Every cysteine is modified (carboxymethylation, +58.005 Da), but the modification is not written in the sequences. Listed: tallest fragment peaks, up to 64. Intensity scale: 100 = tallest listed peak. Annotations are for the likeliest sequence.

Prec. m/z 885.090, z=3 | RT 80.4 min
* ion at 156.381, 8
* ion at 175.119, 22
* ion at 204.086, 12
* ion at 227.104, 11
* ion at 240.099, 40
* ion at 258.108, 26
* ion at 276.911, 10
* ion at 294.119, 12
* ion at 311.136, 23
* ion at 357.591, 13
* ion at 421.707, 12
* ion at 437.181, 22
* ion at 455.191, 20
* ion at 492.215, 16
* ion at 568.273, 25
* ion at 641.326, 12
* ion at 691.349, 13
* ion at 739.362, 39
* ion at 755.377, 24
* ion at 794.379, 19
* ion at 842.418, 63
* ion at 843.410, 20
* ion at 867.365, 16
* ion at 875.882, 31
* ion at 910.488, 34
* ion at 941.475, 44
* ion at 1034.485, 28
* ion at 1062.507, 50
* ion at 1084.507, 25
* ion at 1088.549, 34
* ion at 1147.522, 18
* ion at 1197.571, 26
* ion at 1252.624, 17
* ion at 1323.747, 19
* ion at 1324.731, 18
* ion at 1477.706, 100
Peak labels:
y1 +R: 175.119
y7: 755.377
y8 +S: 842.418
y8 2+: 421.707
y9 +V: 941.475
y10 +F: 1088.549
y13 +PEY: 1477.706
y13 2+: 739.362
y18 2+: 1034.485
b2 +EQ: 258.108
y14-H2O 2+: 794.379
b2-H2O: 240.099
b3-H2O: 311.136
b5-H2O: 455.191
b6-H2O: 568.273
int. PE: 227.104
Candidates, best first:
1. EQASGIVSFEQPEYFVSSGEHVAR, 0.90
PTMs: none; Molecular formula: C117H173N31O40; Intensity explained: 57%; Cleavages seen: 8 of 23; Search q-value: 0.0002

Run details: The sample was sourced from Sus scrofa. Protease for the digest: trypsin. MS used: Orbitrap Fusion.